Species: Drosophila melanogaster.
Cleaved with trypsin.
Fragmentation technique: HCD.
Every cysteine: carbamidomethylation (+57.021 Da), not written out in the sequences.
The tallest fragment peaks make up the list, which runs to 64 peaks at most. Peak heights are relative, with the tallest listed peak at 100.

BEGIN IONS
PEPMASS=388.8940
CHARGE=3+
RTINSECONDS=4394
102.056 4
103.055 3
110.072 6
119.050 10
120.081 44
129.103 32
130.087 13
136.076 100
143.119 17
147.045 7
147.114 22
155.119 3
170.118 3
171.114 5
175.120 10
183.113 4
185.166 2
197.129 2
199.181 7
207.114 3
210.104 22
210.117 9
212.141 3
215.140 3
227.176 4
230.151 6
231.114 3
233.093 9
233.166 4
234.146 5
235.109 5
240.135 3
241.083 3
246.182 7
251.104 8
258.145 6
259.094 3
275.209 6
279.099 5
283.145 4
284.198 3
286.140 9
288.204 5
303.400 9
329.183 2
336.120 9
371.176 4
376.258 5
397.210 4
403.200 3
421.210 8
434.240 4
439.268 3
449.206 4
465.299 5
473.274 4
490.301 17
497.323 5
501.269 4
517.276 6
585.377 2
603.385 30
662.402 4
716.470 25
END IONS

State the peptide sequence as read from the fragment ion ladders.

The precursor is at m/z 388.8940, its charge is 3+, and its neutral mass is 1163.660 Da.

y series, C-terminal end first, starting from the mass of water plus a proton (19.018):
y1 147.114: +128.096 = K
y2 275.209: +128.095 = K
y3 376.258: +101.049 = T
y4 490.301: +114.043 = N
y5 603.385: +113.084 = L/I
y6 716.470: +113.085 = L/I
The whole peptide (MH+) lies 448.20 above the last y ion, matching an open gap

b series, read from the N-terminus, beginning at a proton (1.007):
b2 279.099: +278.092 = a gap that may be D + Y, or F + M, or M + M(+15.99) (this step gives no order)
b3 336.120: +57.021 = G
b4 449.206: +113.086 = L/I

What the steps support is [278.092 Da]GLLLNTKK; they leave the rest open. L = Leu or Ile.

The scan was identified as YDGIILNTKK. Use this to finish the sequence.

278.092: YD, 278.090 by calculation
The whole peptide comes to 1163.655 Da, against 1163.660 measured.

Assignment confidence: firm
Assigned peaks: 129.103: y1-H2O, 130.087: y1-NH3, 136.076: imm(Y), 143.119: int GI-CO, 147.114: y1, 171.114: int GI, 199.181: int II-CO, 212.141: int TK-H2O, 227.176: int II, 230.151: int TK, 251.104: a2, 275.209: y2, 279.099: b2, 284.198: int GII, 286.140: int DGI, 329.183: int LNT, 336.120: b3, 376.258: y3, 421.210: a4, 449.206: b4, 473.274: y4-NH3, 490.301: y4, 501.269: b9-NH3++, 585.377: y5-H2O, 603.385: y5, 716.470: y6